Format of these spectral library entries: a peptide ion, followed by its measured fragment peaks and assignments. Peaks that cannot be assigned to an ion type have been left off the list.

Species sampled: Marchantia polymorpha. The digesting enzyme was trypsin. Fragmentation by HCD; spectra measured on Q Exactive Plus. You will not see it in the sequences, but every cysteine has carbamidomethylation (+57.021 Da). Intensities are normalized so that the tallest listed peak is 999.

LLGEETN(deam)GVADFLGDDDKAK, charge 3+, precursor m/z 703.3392
102.055 : 37 <imm E>; 120.081 : 372 <imm F>;
129.102 : 126 <y1-H2O+>; 130.086 : 39 <y1-NH3+>;
147.112 : 89 <y1+>; 159.076 : 74 <internal GE-CO>;
171.112 : 62 <internal LG>; 187.071 : 212 <internal GE>;
199.180 : 999 <a2+>; 213.086 : 31 <internal ET-H2O>;
218.149 : 55 <y2+>; 227.175 : 299 <b2+>;
231.097 : 38 <internal ET>; 244.128 : 26 <internal DK>;
259.092 : 21 <internal EE>; 272.123 : 23 <internal N(deam)GV>;
274.102 : 24 <internal TN(deam)G>; 284.196 : 78 <b3+>;
298.103 : 21 <internal GEE-H2O>; 300.154 : 48 <internal LGE>;
316.113 : 95 <internal GEE>; 334.140 : 22 <internal ADF>;
346.244 : 88 <y3+>; 374.677 : 24 <y7++>;
413.240 : 26 <b4+>; 417.162 : 39 <internal GEET>;
429.197 : 24 <internal LGEE>; 431.218 : 49 <y8++>;
461.270 : 75 <y4+>; 576.297 : 90 <y5+>;
597.782 : 44 <y11++>; 675.829 : 100 <y13++>;
691.324 : 66 <y6+>; 730.340 : 33 <y7-H2O+>;
733.342 : 130 <y14++>; 748.345 : 553 <y7+>;
783.865 : 161 <y15++>; 839.381 : 70 <y16-H2O++>;
848.384 : 100 <y16++>; 861.428 : 229 <y8+>;
903.904 : 22 <y17-H2O++>; 914.446 : 46 <b9+>;
932.412 : 61 <y18-H2O++>; 941.419 : 386 <y18++>;
997.963 : 43 <y19++>; 1008.497 : 164 <y9+>;
1100.511 : 95 <b11+>; 1105.505 : 29 <y10-H2O+>;
1123.524 : 167 <y10+>; 1176.550 : 25 <y11-H2O+>;
1194.562 : 275 <y11+>; 1293.621 : 43 <y12+>;
1350.649 : 106 <y13+>; 1465.670 : 84 <y14+>
Chance of being right: 99%